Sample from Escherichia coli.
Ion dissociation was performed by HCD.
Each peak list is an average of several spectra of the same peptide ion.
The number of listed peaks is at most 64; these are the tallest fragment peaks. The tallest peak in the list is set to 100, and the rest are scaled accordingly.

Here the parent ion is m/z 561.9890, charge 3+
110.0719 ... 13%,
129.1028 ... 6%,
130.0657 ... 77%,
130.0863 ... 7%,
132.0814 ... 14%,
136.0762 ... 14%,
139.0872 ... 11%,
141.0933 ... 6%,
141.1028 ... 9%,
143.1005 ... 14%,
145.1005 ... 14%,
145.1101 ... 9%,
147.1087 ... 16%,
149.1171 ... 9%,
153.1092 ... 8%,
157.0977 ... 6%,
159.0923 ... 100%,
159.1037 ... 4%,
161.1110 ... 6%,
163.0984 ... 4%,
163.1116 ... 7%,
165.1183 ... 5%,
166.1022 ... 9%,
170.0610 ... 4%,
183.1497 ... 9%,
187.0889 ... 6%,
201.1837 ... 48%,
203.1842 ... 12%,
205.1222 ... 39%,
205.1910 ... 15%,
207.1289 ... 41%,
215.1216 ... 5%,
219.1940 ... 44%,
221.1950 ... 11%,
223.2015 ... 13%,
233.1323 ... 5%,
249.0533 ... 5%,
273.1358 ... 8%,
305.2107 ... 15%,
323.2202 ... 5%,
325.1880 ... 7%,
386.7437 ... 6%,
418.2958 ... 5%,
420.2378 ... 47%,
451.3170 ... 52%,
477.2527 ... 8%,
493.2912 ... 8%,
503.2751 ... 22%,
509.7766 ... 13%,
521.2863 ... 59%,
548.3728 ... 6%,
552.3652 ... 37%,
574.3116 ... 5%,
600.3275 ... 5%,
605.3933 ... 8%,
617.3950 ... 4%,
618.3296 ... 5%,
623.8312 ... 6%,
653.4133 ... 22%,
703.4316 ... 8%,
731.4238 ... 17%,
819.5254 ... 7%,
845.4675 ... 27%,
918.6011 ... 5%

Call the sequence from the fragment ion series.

Precursor at m/z 561.9890 and 3+, hence neutral mass 1682.945 Da.

y series, reading in from the C-terminus, initial value water plus a proton (19.018):
y1 451.3170: +432.2992 = K(+304.21)
y2 552.3652: +101.0482 = T
y3 653.4133: +101.0481 = T
Final y -> MH+: 1030.54 = a gap, not read here

Stepping through the b ions from the N-terminus, beginning from a proton (1.007):
b1 420.2378: +419.2305 = D with the terminal +304.21
b2 521.2863: +101.0485 = T
b4 731.4238: +210.1375 = a gap consistent with L/I + P
b5 845.4675: +114.0437 = N

b 845.4675 plus y 653.4133 differs from the neutral mass plus two protons by 186.08 = W

Combined: (+304.21)-DT[gap 210.1375]NWTTK(+304.21). These steps give only the mass of each gap.

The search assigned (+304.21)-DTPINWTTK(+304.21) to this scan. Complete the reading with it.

210.1375 = PI (calculated 210.137)
Calculated mass 1682.945 Da; observed 1682.945 Da.

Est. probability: 0.99
Ions assigned: 159.0923 [immonium W], 305.2107 [cleaved tag], 325.1880 [int PIN], 420.2378 [b1], 451.3170 [y1], 493.2912 [a2], 503.2751 [b2-18], 521.2863 [b2], 552.3652 [y2], 600.3275 [b3-18], 653.4133 [y3], 703.4316 [a4], 731.4238 [b4], 845.4675 [b5]